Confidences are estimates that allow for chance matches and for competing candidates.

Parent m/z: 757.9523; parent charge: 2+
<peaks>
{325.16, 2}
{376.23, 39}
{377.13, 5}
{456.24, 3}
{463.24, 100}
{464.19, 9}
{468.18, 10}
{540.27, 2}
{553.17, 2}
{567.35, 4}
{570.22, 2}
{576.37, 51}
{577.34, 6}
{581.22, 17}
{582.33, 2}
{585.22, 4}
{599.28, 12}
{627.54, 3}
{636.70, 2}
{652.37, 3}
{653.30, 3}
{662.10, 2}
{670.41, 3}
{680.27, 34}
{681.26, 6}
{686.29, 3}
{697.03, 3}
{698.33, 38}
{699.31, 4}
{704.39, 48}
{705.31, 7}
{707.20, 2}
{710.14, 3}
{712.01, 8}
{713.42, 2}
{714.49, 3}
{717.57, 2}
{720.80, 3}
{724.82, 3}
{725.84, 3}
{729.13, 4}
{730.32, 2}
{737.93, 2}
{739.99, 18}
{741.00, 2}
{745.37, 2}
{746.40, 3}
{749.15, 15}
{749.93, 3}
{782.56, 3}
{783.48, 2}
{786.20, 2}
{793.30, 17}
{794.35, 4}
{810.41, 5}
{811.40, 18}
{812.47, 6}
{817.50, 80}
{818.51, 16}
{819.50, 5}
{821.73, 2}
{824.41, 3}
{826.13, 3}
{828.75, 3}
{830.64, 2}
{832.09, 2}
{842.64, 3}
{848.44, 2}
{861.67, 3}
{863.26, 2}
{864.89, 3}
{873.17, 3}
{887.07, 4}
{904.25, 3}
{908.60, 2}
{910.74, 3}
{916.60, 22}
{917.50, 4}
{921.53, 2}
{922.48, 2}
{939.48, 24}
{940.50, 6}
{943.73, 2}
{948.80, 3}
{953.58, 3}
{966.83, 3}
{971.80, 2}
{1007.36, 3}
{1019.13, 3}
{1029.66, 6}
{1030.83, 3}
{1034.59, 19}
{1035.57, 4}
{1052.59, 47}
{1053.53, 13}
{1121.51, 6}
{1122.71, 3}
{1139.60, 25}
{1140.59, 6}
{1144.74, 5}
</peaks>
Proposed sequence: EIGADLVLQISK(+229.16), near certain
Mods: a TMT 6/10/11-plex tag on K12 | Calculated mass: 1513.8918 Da | Backbone bonds with an ion: 8 of 11 | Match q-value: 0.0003 | Measured neutral mass: 1513.890 Da | Order not shown by the fragments: E1-A4
Labelled peaks:
376.23	y1
377.13	y1 isotope
463.24	y2
464.19	y2 isotope
468.18	b5-H2O
576.37	y3
577.34	y3 isotope
581.22	b6-H2O
582.33	b6-H2O isotope
599.28	b6
680.27	b7-H2O
681.26	b7-H2O isotope
698.33	b7
699.31	b7 isotope
704.39	y4
705.31	y4 isotope
749.15	prec-H2O++
811.40	b8
812.47	b8 isotope
817.50	y5
818.51	y5 isotope
916.60	y6
917.50	y6 isotope
921.53	b9-H2O
922.48	b9-NH3
939.48	b9
940.50	b9 isotope
1029.66	y7
1030.83	y7 isotope
1034.59	b10-H2O
1052.59	b10
1053.53	b10 isotope
1139.60	b11
1140.59	b11 isotope
1144.74	y8

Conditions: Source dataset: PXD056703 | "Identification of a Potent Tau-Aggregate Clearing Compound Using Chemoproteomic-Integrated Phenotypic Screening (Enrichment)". The biological material was derived from Homo sapiens. Sample conditions: strain: SH-SY5Y; material: cell lysate; extract: streptavidin enrichment of probe-labelled proteins. The enzyme used for digestion was trypsin. MS/MS on Orbitrap Fusion Lumos, fragmentation by CID. Fragment masses are of low resolution, good to about 0.5 m/z.